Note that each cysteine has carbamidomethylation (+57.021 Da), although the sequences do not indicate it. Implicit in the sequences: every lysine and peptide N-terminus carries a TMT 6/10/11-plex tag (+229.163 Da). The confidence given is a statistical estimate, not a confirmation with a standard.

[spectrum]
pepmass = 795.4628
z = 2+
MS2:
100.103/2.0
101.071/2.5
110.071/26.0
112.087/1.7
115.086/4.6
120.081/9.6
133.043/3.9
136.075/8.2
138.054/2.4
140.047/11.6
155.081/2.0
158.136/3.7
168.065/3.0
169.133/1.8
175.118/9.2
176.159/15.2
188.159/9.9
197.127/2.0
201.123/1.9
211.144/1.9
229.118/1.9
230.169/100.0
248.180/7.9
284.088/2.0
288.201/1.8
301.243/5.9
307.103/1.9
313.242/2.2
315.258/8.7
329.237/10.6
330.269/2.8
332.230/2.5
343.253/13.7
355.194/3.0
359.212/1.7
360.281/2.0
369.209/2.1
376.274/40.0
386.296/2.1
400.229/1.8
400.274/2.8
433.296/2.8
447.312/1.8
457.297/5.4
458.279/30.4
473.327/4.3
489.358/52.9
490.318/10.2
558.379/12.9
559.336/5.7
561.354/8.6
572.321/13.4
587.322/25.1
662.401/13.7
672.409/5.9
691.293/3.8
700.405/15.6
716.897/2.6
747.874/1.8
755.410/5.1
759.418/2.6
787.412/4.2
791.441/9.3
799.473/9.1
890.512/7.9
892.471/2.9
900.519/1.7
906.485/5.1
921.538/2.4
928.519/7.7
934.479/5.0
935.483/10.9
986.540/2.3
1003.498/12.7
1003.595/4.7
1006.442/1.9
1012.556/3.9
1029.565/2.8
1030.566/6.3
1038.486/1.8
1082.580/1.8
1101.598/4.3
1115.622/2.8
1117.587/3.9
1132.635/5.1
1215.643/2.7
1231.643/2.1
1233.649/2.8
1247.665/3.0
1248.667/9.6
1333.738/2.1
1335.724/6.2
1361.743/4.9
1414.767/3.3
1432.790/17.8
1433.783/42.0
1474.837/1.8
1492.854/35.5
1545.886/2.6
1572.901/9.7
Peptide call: LDEIVETANK
Match probability: 0.99
Molecular formula: C64[13C]8H122N14[15N]2O23
Calculated mass: 1588.9078 Da
Precursor error: +2.1 ppm
Explained intensity: 39%
Source protein: Uncharacterized protein (NEMVEDRAFT_v1g210948, A7SEB7)
Observed mass: 1588.911 Da
Peak annotations:
  376.274 y1
  490.318 y2
  561.354 y3
  662.401 y4
  791.441 y5
  890.512 y6
  1003.595 y7
  1132.635 y8
  1247.665 y9
  343.253 b1
  458.279 b2
  587.322 b3
  700.405 b4
  799.473 b5
  928.519 b6
  1029.565 b7
  1082.580 b8-H2O
  315.258 a1
  672.409 a4
  900.519 a6
  230.169 whole tag

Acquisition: The analysed material came from Nematostella vectensis. Conditions of this sample: material: decellularized mesoglea (extracellular matrix). Cleavage enzyme: trypsin. The mass spectrometer was Q Exactive.